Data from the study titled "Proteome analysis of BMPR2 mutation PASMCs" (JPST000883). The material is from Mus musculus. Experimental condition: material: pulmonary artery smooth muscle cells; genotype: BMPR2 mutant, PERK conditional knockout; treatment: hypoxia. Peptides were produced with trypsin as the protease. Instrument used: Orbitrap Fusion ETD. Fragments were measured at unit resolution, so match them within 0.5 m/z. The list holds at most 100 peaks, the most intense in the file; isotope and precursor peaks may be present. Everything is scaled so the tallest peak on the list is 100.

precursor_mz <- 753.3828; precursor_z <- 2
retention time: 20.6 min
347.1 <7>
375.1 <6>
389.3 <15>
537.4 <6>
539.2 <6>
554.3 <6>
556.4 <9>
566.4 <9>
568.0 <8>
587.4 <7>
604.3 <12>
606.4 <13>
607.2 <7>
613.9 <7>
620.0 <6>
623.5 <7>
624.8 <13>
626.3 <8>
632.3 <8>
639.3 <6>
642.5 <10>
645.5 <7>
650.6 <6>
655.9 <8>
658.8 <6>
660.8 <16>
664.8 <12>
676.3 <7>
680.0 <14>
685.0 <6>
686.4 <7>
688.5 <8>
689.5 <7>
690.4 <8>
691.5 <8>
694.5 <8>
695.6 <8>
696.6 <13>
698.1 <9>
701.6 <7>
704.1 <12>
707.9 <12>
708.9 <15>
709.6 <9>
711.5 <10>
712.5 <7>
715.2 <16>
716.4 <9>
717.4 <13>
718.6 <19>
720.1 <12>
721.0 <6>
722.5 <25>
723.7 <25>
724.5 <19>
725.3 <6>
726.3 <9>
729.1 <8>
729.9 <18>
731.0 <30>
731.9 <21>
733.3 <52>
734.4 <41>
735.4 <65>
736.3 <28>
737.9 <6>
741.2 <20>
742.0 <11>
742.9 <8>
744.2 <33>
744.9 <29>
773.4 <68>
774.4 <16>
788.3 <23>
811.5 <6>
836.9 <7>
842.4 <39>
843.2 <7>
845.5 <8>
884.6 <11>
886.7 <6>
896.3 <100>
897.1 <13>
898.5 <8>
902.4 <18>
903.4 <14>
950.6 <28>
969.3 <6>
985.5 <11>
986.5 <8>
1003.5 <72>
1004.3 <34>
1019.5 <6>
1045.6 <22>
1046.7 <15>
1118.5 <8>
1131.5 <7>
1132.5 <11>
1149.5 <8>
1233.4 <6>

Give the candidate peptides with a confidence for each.
GGPYKTEPATDLTR
How sure: 99%

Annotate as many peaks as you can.
| m/z | ion |
|---|---|
| 347.1 | a4 |
| 375.1 | b4 |
| 389.3 | y3 |
| 566.4 | y10^2 |
| 604.3 | b6 |
| 676.3 | y6 |
| 696.6 | y12^2 |
| 733.3 | b7 |
| 744.2 | parent-18^2 |
| 773.4 | y7 |
| 774.4 | y7+i |
| 902.4 | y8 |
| 985.5 | b10-17 or y9-18 |
| 1003.5 | y9 |
| 1004.3 | y9+i |
| 1131.5 | y10 |